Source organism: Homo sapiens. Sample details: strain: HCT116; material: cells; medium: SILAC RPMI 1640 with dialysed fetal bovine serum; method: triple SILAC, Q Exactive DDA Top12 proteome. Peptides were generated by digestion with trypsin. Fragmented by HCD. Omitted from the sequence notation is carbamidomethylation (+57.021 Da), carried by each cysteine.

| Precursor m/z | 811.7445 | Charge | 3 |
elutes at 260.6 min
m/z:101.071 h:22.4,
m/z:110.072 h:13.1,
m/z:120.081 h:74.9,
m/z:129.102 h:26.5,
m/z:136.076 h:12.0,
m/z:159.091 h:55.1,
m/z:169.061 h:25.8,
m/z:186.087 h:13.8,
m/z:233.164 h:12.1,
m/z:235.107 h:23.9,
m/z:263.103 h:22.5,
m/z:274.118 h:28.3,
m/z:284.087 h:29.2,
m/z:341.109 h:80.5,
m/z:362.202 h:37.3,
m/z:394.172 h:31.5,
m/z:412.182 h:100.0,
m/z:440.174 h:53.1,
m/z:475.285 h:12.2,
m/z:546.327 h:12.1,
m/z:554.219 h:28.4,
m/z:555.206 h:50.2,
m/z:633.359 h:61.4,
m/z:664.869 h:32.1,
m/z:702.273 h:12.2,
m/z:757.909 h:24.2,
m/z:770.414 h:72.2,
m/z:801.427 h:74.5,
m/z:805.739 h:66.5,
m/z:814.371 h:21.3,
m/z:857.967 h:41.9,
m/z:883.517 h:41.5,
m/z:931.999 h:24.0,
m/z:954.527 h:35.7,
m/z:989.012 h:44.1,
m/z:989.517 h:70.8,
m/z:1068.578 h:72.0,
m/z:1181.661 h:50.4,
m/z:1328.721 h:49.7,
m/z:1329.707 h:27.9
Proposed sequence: QGDGVDFLSWFLNALHSALGGTK, 99%
Mods: none | Mass error: -0.3 ppm | Backbone bonds with an ion: 14 of 22 | Source protein: Ubiquitin carboxyl-terminal hydrolase 39 (USP39, Q53GS9) | Position in protein: 316-338 | Precursor neutral mass: 2432.212 Da
Assigned peaks:
m/z:101.071 h:22.4 ion:a1,
m/z:110.072 h:13.1 ion:imm. H,
m/z:120.081 h:74.9 ion:imm. F,
m/z:129.102 h:26.5 ion:y1-H2O,
m/z:136.076 h:12.0 ion:?,
m/z:159.091 h:55.1 ion:imm. W,
m/z:169.061 h:25.8 ion:b2-NH3,
m/z:186.087 h:13.8 ion:b2,
m/z:233.164 h:12.1 ion:?,
m/z:235.107 h:23.9 ion:int. DF-CO,
m/z:263.103 h:22.5 ion:int. DF,
m/z:274.118 h:28.3 ion:int. SW,
m/z:284.087 h:29.2 ion:b3-NH3,
m/z:341.109 h:80.5 ion:b4-NH3,
m/z:362.202 h:37.3 ion:y4,
m/z:394.172 h:31.5 ion:?,
m/z:412.182 h:100.0 ion:?,
m/z:440.174 h:53.1 ion:b5-NH3,
m/z:475.285 h:12.2 ion:y5,
m/z:546.327 h:12.1 ion:y6,
m/z:554.219 h:28.4 ion:b6-H2O,
m/z:555.206 h:50.2 ion:b6-NH3,
m/z:633.359 h:61.4 ion:y7,
m/z:664.869 h:32.1 ion:y13^2,
m/z:702.273 h:12.2 ion:b7-NH3,
m/z:757.909 h:24.2 ion:y14^2,
m/z:770.414 h:72.2 ion:y8,
m/z:801.427 h:74.5 ion:y15^2,
m/z:805.739 h:66.5 ion:prec-H2O^3,
m/z:814.371 h:21.3 ion:b8-H2O,
m/z:857.967 h:41.9 ion:y16^2,
m/z:883.517 h:41.5 ion:?,
m/z:931.999 h:24.0 ion:?,
m/z:954.527 h:35.7 ion:y10,
m/z:989.012 h:44.1 ion:y18^2,
m/z:989.517 h:70.8 ion:y18^2+i,
m/z:1068.578 h:72.0 ion:y11,
m/z:1181.661 h:50.4 ion:y12,
m/z:1328.721 h:49.7 ion:y13,
m/z:1329.707 h:27.9 ion:?